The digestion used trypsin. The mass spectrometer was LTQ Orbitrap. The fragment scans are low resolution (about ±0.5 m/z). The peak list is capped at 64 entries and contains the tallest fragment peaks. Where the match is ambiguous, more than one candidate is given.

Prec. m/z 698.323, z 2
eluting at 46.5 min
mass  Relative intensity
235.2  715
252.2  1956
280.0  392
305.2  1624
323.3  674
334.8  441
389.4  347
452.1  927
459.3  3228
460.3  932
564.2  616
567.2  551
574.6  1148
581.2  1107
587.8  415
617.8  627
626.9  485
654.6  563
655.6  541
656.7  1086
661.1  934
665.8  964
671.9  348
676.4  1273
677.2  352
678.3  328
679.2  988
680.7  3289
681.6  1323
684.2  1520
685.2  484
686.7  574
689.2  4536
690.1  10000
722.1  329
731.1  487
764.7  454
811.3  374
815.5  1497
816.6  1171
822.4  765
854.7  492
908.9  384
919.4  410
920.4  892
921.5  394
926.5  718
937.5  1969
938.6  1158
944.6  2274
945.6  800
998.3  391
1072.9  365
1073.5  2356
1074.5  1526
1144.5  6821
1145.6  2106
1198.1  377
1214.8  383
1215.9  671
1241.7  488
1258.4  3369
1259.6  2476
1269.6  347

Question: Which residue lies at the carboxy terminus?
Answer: Arginine (R).

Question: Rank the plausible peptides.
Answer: {"HNAEELQDFMR(+6)": "99%"}

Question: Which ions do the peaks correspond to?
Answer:
235.2: b2-NH3
252.2: b2
305.2: b3-H2O
323.3: b3
452.1: b4
459.3: y3
460.3: y3 iso1
564.2: b5-NH3
581.2: b5
676.4: b6-H2O
689.2: parent-H2O++
815.5: y6
822.4: b7
919.4: b8-H2O
920.4: b8-NH3
921.5: b8-NH3 iso1
926.5: y7-H2O
937.5: b8
938.6: b8 iso1
944.6: y7
945.6: y7 iso1
1073.5: y8
1074.5: y8 iso1
1144.5: y9
1145.6: y9 iso1
1241.7: y10-NH3
1258.4: y10
1259.6: y10 iso1

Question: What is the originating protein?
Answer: RNA polymerase II-associated protein 3 (Rpap3, Q9D706), residues 16 to 26.

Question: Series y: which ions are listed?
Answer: y3, y6, y7, y8, y9 and y10.

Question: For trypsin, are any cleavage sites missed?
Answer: No, none.

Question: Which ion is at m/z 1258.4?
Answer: Assignment for m/z 1258.4: y10, i.e. the last 10 residues (NAEELQDFMR), charge 1+.